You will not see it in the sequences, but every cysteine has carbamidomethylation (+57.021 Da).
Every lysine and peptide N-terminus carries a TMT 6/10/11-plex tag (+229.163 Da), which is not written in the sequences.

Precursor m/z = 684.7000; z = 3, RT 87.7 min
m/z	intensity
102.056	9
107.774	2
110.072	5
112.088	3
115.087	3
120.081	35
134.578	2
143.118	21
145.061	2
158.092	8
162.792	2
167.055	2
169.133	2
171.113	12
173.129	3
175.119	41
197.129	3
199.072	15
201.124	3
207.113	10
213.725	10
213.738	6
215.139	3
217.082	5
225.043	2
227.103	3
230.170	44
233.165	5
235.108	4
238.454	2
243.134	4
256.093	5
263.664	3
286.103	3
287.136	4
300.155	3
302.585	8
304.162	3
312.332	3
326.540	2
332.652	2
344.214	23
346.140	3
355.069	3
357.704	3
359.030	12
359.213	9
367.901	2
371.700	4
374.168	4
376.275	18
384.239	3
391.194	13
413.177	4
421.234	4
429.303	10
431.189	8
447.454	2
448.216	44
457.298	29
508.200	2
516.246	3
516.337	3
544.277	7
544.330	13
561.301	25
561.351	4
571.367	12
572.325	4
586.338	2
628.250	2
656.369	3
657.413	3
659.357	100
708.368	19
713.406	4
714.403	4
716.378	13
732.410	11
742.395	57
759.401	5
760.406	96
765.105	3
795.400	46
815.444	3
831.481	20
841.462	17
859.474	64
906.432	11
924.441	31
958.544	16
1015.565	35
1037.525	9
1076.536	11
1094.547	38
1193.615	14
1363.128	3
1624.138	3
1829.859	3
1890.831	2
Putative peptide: NLSDTVVGLESFIGSER
Chance of being right: 0.99
PTMs: only the fixed ones
Formula: C86[13C]4H147N22[15N]O31
Monoisotopic mass: 2051.0738 Da
Mass error: +2.1 ppm
Intensity explained: 82%
From protein: Elongator complex protein 4 (Elp4, Q9ER73)
Location: 317-333
Taxon: Mus musculus
Measured neutral mass: 2051.078 Da
Stretches of unproven order: none
Matched peaks: 102.056 = imm. E, 112.088 = imm. R-NH3, 120.081 = imm. F, 143.118 = internal-GL-CO, 145.061 = internal-GS, 158.092 = y1-NH3+, 171.113 = internal-GL, 173.129 = internal-LS-CO, 175.119 = y1+, 199.072 = internal-DT-H2O, 201.124 = internal-LS, 207.113 = internal-SF-CO, 215.139 = internal-LE-CO, 217.082 = internal-DT, 230.170 = whole tag, 235.108 = internal-SF, 243.134 = internal-LE, 287.136 = y2-NH3+, 300.155 = internal-GLE, 304.162 = y2+, 344.214 = b1+, 374.168 = y3-NH3+, 391.194 = y3+, 429.303 = a2+, 431.189 = y4-NH3+, 448.216 = y4+, 457.298 = b2+, 516.337 = a3+, 544.277 = y5-NH3+, 544.330 = b3+, 561.301 = y5+, 659.357 = b4+, 708.368 = y6+, 732.410 = a5+, 742.395 = b5-H2O+, 760.406 = b5+, 795.400 = y7+, 831.481 = a6+, 841.462 = b6-H2O+, 859.474 = b6+, 906.432 = y8-H2O+, 924.441 = y8+, 958.544 = b7+, 1015.565 = b8+, 1037.525 = y9+, 1076.536 = y10-H2O+, 1094.547 = y10+, 1193.615 = y11+

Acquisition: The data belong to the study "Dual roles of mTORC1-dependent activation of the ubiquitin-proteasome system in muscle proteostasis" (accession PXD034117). Taxon: Mus musculus. Recorded for this sample: material: skeletal muscle. Protease used: trypsin. The instrument was Q Exactive HF.